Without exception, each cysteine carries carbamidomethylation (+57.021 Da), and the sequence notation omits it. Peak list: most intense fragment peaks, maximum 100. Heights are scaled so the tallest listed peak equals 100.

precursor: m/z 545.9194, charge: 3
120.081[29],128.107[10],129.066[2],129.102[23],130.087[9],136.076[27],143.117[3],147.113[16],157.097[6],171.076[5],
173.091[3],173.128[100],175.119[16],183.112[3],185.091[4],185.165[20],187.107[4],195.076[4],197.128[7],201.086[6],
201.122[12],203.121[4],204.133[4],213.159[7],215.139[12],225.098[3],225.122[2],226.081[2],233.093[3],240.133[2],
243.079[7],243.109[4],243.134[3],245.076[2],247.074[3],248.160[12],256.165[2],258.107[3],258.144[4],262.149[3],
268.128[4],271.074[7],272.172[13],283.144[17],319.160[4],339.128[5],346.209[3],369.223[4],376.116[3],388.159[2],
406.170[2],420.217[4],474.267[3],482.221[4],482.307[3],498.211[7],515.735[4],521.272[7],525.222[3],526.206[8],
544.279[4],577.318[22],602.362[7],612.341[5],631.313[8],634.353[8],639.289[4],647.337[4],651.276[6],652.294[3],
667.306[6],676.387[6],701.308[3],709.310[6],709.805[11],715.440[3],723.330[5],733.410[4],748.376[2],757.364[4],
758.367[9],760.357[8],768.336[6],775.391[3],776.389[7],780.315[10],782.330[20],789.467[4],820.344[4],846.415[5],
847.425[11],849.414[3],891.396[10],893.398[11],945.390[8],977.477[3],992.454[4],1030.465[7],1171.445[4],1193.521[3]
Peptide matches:
- SIQNYHLECNETK [99%]
Modified residues: only the fixed ones
Error: +0.3 ppm
Explained intensity: 35%
Backbone bonds with an ion: 8 of 12
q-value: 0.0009
Protein: Spectrin beta chain, non-erythrocytic 1 (Sptbn1, Q62261)
Residues: 956-968
Measured neutral mass: 1634.736 Da
Peptide ends: one end was not made by the enzyme
Assigned peaks: {"129.102": "y1-H2O+", "130.087": "y1-NH3+", "136.076": "immonium Y", "147.113": "y1+", "173.128": "a2+", "183.112": "b2-H2O+", "201.122": "b2+", "248.160": "y2+", "406.170": "int QNY", "515.735": "y8++", "651.276": "y5+", "709.310": "y11-H2O++", "709.805": "y11-NH3++", "780.315": "y6+", "893.398": "y7+", "1030.465": "y8+", "1193.521": "y9+"}

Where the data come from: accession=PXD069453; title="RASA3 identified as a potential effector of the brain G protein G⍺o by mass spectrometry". Biological source: Mus musculus. Whole brain lysate pretreated with GDP or GTPγS; anti-Gαo or control IgG crosslinked-bead IP; short SDS-PAGE gel plug, in-gel trypsin digestion; nanoACQUITY UPLC C18, Q Exactive Plus DDA HCD. Sample details: material: whole brain lysate immunoprecipitate; treatment: anti-Gαo IP, GDP; dose: 100 µM nucleotide; extract: gel plug in-gel tryptic digest. Digested with trypsin. Run on Q Exactive Plus, fragmented with HCD.